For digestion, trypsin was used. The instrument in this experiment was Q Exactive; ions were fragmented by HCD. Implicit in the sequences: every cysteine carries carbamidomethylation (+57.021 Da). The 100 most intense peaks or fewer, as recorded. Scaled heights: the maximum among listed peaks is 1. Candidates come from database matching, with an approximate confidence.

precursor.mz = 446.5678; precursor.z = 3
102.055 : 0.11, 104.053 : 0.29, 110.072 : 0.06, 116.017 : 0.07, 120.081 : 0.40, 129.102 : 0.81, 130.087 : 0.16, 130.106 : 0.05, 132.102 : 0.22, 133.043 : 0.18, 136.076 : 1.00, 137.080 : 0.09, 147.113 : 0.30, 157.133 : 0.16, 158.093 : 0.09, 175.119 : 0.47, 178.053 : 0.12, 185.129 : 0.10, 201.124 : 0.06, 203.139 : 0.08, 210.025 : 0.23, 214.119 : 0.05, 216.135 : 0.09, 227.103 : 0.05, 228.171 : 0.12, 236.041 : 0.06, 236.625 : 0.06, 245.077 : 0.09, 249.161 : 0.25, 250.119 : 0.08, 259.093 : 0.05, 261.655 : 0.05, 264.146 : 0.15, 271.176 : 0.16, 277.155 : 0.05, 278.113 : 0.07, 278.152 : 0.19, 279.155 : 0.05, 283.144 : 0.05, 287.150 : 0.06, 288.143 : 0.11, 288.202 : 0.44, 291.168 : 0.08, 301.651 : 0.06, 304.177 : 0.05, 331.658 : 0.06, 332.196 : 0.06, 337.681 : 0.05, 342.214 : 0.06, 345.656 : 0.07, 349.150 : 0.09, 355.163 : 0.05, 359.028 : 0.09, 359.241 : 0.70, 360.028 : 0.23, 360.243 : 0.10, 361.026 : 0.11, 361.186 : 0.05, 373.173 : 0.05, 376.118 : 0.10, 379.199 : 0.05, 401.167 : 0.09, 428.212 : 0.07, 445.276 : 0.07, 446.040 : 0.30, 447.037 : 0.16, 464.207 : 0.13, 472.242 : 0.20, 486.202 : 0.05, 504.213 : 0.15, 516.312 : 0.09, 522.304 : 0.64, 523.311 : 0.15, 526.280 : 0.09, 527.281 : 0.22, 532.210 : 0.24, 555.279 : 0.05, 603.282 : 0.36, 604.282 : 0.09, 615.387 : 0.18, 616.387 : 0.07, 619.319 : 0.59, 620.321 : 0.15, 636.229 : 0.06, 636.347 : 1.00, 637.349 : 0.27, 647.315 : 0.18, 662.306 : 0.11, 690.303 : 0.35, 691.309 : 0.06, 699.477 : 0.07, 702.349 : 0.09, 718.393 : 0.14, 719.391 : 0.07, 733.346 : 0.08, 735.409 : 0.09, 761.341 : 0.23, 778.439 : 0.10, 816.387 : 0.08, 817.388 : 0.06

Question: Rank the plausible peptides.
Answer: VKEDMVNYALR 0.98

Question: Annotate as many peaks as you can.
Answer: 175.119 y1 +R, 288.202 y2 +L, 359.241 y3 +A, 522.304 y4 +Y, 261.655 y4^2, 636.347 y5 +N, 735.409 y6 +V, 228.171 b2 +VK, 472.242 b4 +ED, 236.625 b4^2, 603.282 b5 +M, 702.349 b6 +V, 816.387 b7 +N, 158.093 y1-17, 271.176 y2-17, 342.214 y3-17, 619.319 y5-17, 718.393 y6-17, 157.133 AL-28 internal, 185.129 AL internal, 214.119 VN internal, 245.077 ED internal, 250.119 NY-28 internal, 278.113 NY internal, 349.150 NYA internal, 355.163 KED-18 internal, 373.173 KED internal, 376.118 EDM internal, 504.213 KEDM internal, 102.055 Imm-E, 104.053 Imm-M, 136.076 Imm-Y, 137.080 Imm-Y M+1, 360.243 y3 M+1, 523.311 y4 M+1, 604.282 b5 M+1, 620.321 y5-17 M+1, 637.349 y5 M+1, 719.391 y6-17 M+1, 817.388 b7 M+1

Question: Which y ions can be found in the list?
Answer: y1, y2, y3, y4, y5 and y6.

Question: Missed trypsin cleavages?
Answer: Count: 1. Location: after K2.

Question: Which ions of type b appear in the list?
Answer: b2, b4, b5, b6 and b7.

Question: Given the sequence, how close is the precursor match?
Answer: Error in ppm: +0.5 (calculated m/z 446.5676).